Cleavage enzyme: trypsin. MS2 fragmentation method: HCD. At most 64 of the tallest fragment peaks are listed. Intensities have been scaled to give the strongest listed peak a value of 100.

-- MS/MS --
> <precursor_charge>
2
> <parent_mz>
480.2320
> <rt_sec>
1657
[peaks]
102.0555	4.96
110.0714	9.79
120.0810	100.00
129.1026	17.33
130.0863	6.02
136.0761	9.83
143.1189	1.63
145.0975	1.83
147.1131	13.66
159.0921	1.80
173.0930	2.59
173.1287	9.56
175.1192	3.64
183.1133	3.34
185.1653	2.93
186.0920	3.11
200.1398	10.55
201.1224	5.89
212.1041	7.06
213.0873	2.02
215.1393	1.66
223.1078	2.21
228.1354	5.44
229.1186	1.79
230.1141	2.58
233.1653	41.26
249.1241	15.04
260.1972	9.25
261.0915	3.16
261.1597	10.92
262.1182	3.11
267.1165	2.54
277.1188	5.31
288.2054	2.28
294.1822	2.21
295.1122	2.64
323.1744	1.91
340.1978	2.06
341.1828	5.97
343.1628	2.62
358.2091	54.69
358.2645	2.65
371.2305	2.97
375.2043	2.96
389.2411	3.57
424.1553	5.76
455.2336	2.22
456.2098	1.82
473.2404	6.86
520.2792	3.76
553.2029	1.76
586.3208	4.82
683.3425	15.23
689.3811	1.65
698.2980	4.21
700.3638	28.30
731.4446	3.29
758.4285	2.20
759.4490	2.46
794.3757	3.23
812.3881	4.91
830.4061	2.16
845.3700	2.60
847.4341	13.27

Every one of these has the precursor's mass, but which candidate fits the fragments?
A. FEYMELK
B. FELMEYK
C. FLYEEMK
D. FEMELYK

Candidate A.

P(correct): 99%
Peaks accounted for: 147.1131 [y1], 260.1972 [y2], 389.2411 [y3], 520.2792 [y4], 683.3425 [y5], 812.3881 [y6], 277.1188 [b2], 129.1026 [y1-H2O], 130.0863 [y1-NH3], 371.2305 [y3-H2O], 794.3757 [y6-H2O], 249.1241 [a2], 424.1553 [int. EYM], 102.0555 [immonium E], 120.0810 [immonium F], 136.0761 [immonium Y]